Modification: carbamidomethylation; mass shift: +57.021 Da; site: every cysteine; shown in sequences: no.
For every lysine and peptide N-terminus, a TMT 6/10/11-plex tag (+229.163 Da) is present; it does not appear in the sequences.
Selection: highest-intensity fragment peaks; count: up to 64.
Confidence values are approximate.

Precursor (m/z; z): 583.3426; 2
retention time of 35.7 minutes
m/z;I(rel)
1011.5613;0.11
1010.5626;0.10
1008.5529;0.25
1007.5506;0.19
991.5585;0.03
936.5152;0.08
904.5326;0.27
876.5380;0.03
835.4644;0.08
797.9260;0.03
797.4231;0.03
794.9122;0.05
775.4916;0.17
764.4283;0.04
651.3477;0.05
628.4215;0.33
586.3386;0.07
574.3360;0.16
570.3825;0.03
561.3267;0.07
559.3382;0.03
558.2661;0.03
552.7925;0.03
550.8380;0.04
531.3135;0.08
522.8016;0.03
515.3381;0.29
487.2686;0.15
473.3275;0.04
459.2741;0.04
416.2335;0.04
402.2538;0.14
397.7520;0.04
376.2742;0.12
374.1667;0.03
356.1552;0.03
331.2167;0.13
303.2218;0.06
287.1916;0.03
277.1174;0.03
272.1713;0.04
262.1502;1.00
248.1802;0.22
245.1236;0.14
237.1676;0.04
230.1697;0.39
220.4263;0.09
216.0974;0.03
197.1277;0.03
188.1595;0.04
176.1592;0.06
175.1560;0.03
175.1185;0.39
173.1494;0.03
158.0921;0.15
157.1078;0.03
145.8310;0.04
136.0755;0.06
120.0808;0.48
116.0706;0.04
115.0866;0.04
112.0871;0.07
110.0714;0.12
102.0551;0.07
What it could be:
1) TALIFESR (confidence 0.99)
Molecular formula: C50[13C]4H89N12[15N]O15 | Theoretical neutral mass: 1164.6706 Da | Precursor mass error: +0.1 ppm
Fragment annotation:
mz,ion
102.0551,imm(E)
112.0871,imm(R-NH3)
120.0808,imm(F)
157.1078,y1-H2O
158.0921,y1-NH3
175.1185,y1
230.1697,whole tag
245.1236,y2-NH3
262.1502,y2
277.1174,int FE
303.2218,a1
331.2167,b1
374.1667,y3-NH3
402.2538,b2
515.3381,b3
574.3360,precursor-H2O++
628.4215,b4
651.3477,y5
764.4283,y6
775.4916,b5
835.4644,y7
876.5380,a6
904.5326,b6
991.5585,b7

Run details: Species sampled: Oceanidesulfovibrio marinus. Experimental condition: run type: fraction series; strain: CS1; material: cells. The protease here was trypsin. How were the spectra acquired? On Q Exactive Plus, using HCD.